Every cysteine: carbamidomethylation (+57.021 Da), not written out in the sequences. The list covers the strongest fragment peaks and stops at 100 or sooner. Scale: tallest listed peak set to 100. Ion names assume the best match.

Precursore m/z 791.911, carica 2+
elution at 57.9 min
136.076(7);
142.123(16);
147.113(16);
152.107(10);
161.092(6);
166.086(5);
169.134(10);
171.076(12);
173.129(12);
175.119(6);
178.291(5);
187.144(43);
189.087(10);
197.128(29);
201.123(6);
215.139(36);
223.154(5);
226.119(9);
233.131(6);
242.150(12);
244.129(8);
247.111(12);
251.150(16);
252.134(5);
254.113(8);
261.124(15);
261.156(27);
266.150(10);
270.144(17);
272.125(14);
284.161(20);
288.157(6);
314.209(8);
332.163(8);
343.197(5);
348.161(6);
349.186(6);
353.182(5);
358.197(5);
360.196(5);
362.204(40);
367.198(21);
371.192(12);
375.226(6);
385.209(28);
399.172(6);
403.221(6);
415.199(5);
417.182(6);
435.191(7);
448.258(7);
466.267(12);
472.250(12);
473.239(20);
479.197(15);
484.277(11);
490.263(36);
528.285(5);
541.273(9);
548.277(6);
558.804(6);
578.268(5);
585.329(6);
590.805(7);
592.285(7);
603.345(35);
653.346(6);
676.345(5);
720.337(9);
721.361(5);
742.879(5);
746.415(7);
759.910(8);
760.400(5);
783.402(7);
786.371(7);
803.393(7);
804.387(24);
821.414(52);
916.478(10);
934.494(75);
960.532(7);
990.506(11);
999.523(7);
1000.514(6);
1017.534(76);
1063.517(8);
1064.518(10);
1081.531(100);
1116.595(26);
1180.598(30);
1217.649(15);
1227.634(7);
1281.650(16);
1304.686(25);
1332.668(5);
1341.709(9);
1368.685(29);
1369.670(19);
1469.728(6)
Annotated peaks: 147.113 -> y1 +K | 261.156 -> y2 +N | 362.204 -> y3 +T | 490.263 -> y4 +Q | 603.345 -> y5 +L | 821.414 -> y6 +W(diox) | 934.494 -> y7 +L | 1081.531 -> y8 +M(ox) | 541.273 -> y8^2 | 1180.598 -> y9 +V | 590.805 -> y9^2 | 1281.650 -> y10 +T | 1368.685 -> y11 +S | 1469.728 -> y12 +T | 215.139 -> b2 +LT | 403.221 -> b4 +ST | 244.129 -> y2-NH3 | 472.250 -> y4-H2O | 473.239 -> y4-NH3 | 585.329 -> y5-H2O | 804.387 -> y6-NH3 | 1017.534 -> y8-CH4SO | 1063.517 -> y8-H2O | 1064.518 -> y8-NH3 | 558.804 -> y9-CH4SO^2 | 1217.649 -> y10-CH4SO | 1304.686 -> y11-CH4SO | 197.128 -> b2-H2O | 284.161 -> b3-H2O | 385.209 -> b4-H2O | 484.277 -> b5-H2O | 916.478 -> b8-CH4SO | 187.144 -> a2 | 375.226 -> a4 | 759.910 -> prec-CH4SO^2 | 783.402 -> prec-NH3^2 | 161.092 -> int. TS-CO | 171.076 -> int. TS-H2O | 173.129 -> int. TV-CO | 189.087 -> int. TS | 201.123 -> int. TV | 242.150 -> int. LQ | 247.111 -> int. VM(ox) | 270.144 -> int. STV-H2O | 288.157 -> int. STV | 332.163 -> int. LW(diox) | 343.197 -> int. LQT | 348.161 -> int. TVM(ox) | 360.196 -> int. VM(ox)L | 435.191 -> int. STVM(ox) | 479.197 -> int. M(ox)LW(diox) | 578.268 -> int. VM(ox)LW(diox)
Best candidate: LTSTVM(ox)LW(diox)LQTNK - 90%
Formula: C69H115N17O23S; Calculated mass: 1581.8072 Da; Bonds covered: 12 of 12; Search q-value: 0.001; Protein: F-actin-capping protein subunit beta (Capzb, P47757); Position in protein: 169-181

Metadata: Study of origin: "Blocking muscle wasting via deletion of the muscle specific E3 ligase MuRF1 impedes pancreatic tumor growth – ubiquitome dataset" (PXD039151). The sample comes from Mus musculus. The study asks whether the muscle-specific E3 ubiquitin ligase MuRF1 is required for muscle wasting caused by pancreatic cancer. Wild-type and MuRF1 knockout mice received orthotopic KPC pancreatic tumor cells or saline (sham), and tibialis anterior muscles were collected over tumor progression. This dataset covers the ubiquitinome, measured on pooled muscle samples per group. The sample: material: tibialis anterior muscle (pooled); extract: diGly (K-ε-GG) ubiquitin remnant peptide enrichment. Proteins were cut into peptides with trypsin. Instrument: Orbitrap Fusion Lumos (fragmentation by HCD).